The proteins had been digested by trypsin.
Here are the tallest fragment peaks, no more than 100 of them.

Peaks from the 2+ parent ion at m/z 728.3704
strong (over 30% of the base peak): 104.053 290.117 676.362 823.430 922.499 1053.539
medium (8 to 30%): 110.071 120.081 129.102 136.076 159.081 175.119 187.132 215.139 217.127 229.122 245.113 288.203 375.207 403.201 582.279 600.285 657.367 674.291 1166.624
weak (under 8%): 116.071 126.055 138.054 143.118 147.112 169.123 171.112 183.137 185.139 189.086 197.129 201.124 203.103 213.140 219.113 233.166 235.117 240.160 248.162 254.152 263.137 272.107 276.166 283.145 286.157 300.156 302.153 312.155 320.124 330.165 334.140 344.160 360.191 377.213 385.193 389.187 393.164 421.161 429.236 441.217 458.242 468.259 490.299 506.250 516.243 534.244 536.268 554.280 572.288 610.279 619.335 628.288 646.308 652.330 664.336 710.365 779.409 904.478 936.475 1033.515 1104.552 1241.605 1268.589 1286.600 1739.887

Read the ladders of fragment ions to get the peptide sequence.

Given a precursor m/z of 728.3704 and a charge of 2+, the neutral mass equals 1454.726 Da.

y ladder, read from the C-terminal end, beginning with water plus a proton (19.018):
y1 175.119: +156.101 = R
y2 276.166: +101.047 = T
y3 377.213: +101.047 = T
y4 490.299: +113.086 = L/I
y5 619.335: +129.036 = E
y6 676.362: +57.027 = G
y7 823.430: +147.068 = F
y8 922.499: +99.069 = V
y9 1053.539: +131.040 = M
y10 1166.624: +113.085 = L/I
Spacing between the final y ion and MH+: 289.11 = a gap, left open

The b-ion series, read from the N-terminus, with a start of 1.007 (one proton):
b(n) 290.117: +289.110 = a gap, left open
b(n) 403.201: +113.084 = L/I
b(n) 534.244: +131.043 = M

Putting the steps together: <289.110>LMVFGELTTR. This is not a full sequence. Read L as L or I.

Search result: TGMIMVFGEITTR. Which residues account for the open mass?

289.110 Da is TGM, whose residues add up to 289.110.
Calculated mass 1454.726 Da; observed 1454.726 Da.

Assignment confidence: confident
What each peak is: imm. M 104.053, imm. F 120.081, y1 175.119, internal IT-H2O 197.129, internal TT 203.103, internal IT 215.139, b3-H2O 272.107, y2 276.166, b3 290.117, internal GEI 300.156, internal GMI 302.153, internal FGE 334.140, y3-NH3 360.191, a4 375.207, y3 377.213, b4-H2O 385.193, b4 403.201, y4 490.299, a5 506.250, b5 534.244, y5 619.335, y6 676.362, y7 823.430, y8 922.499, y9 1053.539, y10 1166.624